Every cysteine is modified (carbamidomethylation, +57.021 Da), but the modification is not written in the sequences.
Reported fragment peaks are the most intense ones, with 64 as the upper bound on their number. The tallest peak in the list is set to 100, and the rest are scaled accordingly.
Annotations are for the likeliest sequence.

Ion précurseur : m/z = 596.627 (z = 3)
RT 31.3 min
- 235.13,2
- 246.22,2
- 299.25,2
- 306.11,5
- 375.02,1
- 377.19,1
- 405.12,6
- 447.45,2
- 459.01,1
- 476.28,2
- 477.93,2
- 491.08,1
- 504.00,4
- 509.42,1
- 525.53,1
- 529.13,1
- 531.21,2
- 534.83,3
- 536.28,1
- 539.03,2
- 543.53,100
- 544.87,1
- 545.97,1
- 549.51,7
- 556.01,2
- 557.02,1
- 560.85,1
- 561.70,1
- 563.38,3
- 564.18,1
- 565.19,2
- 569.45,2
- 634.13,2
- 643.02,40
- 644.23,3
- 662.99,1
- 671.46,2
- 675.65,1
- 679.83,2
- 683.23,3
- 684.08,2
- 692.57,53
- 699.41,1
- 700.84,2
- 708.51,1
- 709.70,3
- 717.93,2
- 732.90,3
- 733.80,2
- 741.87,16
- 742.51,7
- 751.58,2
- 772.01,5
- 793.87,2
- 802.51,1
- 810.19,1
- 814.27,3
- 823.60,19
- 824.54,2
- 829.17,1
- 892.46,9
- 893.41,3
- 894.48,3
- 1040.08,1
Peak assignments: y(2)+ at 246.22, y(9)++ at 534.83, y(11)++ at 643.02, y(12)++ at 692.57, y(13)++ at 741.87, y(14)++ at 823.60, b(3)+ at 306.11, b(4)+ at 405.12, b(14)++ at 772.01, y(13)-H2O++ at 732.90, y(14)-H2O+++ at 543.53
Likeliest peptide: AAM(+31.99)VVSEEDHLKAEAR [0.90]
Modified residues: dioxidation on M3; Elemental formula: C73H122N22O28S; Monoisotopic mass: 1786.8520 Da; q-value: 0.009; Source protein: Ryanodine receptor 2 (Ryr2, E9Q401); Residues: 3329-3344; Measured neutral mass: 1786.859 Da; Order not fixed by the main ion series: S6-E7, E8-E14, A15-R16

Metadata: Sample source (organism): Mus musculus. Sample conditions: material: heart ventricle lysate. Digestion: trypsin. MS instrument: LTQ Orbitrap Discovery | fragmentation: CID. MS2 resolution: low (0.5 m/z tolerance).